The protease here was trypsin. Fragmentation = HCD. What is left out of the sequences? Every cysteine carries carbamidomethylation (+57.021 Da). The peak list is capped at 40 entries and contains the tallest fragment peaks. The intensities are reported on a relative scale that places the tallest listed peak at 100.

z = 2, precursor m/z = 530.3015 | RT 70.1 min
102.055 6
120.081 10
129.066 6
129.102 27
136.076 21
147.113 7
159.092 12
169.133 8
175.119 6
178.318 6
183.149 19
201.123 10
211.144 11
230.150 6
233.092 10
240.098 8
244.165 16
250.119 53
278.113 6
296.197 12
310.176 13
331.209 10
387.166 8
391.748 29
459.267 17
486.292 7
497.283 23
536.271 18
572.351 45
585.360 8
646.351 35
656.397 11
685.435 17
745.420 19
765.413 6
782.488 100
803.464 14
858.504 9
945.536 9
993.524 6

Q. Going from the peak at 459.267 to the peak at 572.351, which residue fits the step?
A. gap=113.084; residue=leucine or isoleucine (L/I); residue mass=113.084

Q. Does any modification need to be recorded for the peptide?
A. No, none.

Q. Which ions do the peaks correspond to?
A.
ion	m/z
y(1)	175.119
y(4)	459.267
y(5)	572.351
y(6)	685.435
y(7)	782.488
y(7)^2	391.748
b(2)	278.113
a(2)	250.119
internal-PI-CO	183.149
internal-PI	211.144
imm Y	136.076

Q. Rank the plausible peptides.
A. NYPILGNIR
Confidence in the match: near certain

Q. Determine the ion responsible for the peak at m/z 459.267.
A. m/z: 459.267 | Ion: y(4) | Description: the last 4 residues (GNIR), charge 1+

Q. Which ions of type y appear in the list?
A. y1, y4, y5, y6 and y7.